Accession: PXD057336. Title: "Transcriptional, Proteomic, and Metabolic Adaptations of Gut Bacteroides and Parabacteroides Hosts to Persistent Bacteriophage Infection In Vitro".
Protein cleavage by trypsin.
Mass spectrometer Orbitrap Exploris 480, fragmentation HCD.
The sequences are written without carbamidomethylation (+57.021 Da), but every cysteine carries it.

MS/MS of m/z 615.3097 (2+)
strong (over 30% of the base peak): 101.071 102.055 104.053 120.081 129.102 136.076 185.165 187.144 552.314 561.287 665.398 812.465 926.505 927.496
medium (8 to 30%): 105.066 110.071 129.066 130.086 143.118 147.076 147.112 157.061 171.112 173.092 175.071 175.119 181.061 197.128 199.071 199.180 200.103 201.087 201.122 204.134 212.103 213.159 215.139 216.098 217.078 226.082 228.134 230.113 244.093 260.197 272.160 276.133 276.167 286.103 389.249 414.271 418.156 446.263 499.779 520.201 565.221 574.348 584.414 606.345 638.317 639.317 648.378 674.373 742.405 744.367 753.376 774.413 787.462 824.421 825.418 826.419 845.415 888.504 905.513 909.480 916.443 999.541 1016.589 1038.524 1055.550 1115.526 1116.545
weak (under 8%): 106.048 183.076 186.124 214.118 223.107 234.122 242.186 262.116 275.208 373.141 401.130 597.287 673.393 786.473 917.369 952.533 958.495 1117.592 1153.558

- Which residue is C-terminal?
  That is arginine (R).

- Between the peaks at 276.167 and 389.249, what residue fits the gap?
  The separation is 113.082, consistent with leucine or isoleucine (L/I) at residue mass 113.084.

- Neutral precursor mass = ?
  It comes to 1228.605 Da, via (m/z − 1.00728) × 2.

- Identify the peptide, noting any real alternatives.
  SSENFIYLTR, firm, 99%

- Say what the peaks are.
  y(1) (175.119); y(2) (276.167); y(3) (389.249); y(4) (552.314); y(5) (665.398); y(6) (812.465); y(7) (926.505); y(8) (1055.550); b(2) (175.071); b(4) (418.156); b(5) (565.221); y(7)-17 (909.480); y(8)-17 (1038.524); b(2)-18 (157.061); b(3)-18 (286.103); b(4)-17 (401.130); a(2) (147.076); imm(E) (102.055); imm(F) (120.081); imm(Y) (136.076)

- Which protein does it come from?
  Alpha-2-macroglobulin (DWZ32_09910, A0AB37MBP1, Bacteroides intestinalis), residues 450 to 459; it is shared, with other genes numbering 1.